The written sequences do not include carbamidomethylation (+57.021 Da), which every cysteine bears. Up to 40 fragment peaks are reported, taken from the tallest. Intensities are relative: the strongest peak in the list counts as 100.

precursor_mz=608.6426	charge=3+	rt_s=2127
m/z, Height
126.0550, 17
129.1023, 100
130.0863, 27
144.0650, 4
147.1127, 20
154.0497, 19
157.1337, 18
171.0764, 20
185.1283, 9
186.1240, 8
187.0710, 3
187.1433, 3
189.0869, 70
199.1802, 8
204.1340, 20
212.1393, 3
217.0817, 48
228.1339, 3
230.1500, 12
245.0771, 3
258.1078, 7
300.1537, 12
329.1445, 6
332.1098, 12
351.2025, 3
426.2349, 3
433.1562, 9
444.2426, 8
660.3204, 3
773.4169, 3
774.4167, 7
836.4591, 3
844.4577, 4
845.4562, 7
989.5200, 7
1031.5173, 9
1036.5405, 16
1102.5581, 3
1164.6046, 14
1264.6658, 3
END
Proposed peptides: {"SEDTKVQAELRESFGK": "99%"}
Mods: none | Chemical formula: C77H126N22O29 | Mass error: -0.1 ppm | Backbone bonds with an ion: 9 of 15 | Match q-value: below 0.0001
Labelled peaks: 129.1023 y1-H2O, 130.0863 y1-NH3, 147.1127 y1, 186.1240 y2-H2O, 189.0869 a2, 204.1340 y2, 212.1393 int(TK-H2O), 217.0817 b2, 228.1339 int(VQ), 230.1500 int(TK), 245.0771 int(ED), 329.1445 int(QAE), 332.1098 b3, 351.2025 y3, 433.1562 b4, 444.2426 int(DTKV), 660.3204 b6, 836.4591 y7, 1036.5405 y9, 1164.6046 y10

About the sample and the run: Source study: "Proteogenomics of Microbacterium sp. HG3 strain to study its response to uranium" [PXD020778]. The sample under study is from Microbacterium sp. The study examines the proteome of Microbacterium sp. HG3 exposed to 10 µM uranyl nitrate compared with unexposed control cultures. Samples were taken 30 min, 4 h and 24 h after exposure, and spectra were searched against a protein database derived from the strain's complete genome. Experimental condition: strain: HG3. Enzymatic digestion was performed using trypsin. MS instrument: Q Exactive HF.